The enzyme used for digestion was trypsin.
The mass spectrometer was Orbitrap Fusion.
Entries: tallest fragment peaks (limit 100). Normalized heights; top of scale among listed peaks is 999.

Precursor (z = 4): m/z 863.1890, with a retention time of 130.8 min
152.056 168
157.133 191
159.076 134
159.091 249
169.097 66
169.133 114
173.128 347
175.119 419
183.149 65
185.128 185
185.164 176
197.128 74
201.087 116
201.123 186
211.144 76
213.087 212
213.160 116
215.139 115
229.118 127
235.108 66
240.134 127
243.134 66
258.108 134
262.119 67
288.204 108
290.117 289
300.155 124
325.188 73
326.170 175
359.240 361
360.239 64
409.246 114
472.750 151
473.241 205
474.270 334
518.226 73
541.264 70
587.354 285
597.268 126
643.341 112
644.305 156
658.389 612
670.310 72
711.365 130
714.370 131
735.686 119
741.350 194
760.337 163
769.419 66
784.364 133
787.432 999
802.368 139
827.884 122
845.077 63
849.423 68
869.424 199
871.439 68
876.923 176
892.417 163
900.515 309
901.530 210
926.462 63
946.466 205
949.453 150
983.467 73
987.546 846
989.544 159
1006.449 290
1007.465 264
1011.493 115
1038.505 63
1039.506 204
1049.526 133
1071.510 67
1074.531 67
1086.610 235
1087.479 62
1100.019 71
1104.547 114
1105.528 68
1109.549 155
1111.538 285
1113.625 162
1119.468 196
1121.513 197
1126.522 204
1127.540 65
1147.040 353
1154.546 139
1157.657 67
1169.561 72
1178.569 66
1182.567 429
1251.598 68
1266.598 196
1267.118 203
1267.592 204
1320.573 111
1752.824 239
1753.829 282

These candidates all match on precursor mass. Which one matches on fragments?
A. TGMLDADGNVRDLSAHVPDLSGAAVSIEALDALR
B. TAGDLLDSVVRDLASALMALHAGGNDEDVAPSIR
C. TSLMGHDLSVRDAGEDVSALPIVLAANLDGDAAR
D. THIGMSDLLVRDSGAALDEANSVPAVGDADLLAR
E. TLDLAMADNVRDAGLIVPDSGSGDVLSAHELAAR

Option A.

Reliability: very strong, 99%
Peaks accounted for: 175.119 -> y(1) | 288.204 -> y(2) | 359.240 -> y(3) | 474.270 -> y(4) | 587.354 -> y(5) | 658.389 -> y(6) | 787.432 -> y(7) | 900.515 -> y(8) | 987.546 -> y(9) | 1086.610 -> y(10) | 1157.657 -> y(11) | 159.076 -> b(2) | 290.117 -> b(3) | 518.226 -> b(5) | 1752.824 -> b(17) | 876.923 -> b(17)²⁺ | 1039.506 -> b(20)²⁺ | 1111.538 -> b(22)²⁺ | 741.350 -> b(22)³⁺ | 1147.040 -> b(23)²⁺ | 1182.567 -> b(24)²⁺ | 769.419 -> y(7)-H2O | 1266.598 -> b(26)-H2O²⁺ | 1267.118 -> b(26)-NH3²⁺ | 262.119 -> a(3) | 157.133 -> internal-AL-CO | 169.133 -> internal-VP-CO | 173.128 -> internal-LS-CO | 185.128 -> internal-AL | 197.128 -> internal-VP | 201.087 -> internal-EA | 201.123 -> internal-LS | 213.087 -> internal-PD | 215.139 -> internal-IE-CO | 229.118 -> internal-LD | 243.134 -> internal-IE | 300.155 -> internal-LDA | 326.170 -> internal-PDL | 541.264 -> internal-PDLSGA | 1753.829 -> b(17) M+1
Probably mixed in: VRESGDASFGFNAQTEEYGDMFK, charge 3, m/z 862.38; its peaks: 597.268 -> y(5) | 644.305 -> b(6) | 760.337 -> y(6) | 802.368 -> b(8) | 1119.468 -> y(9)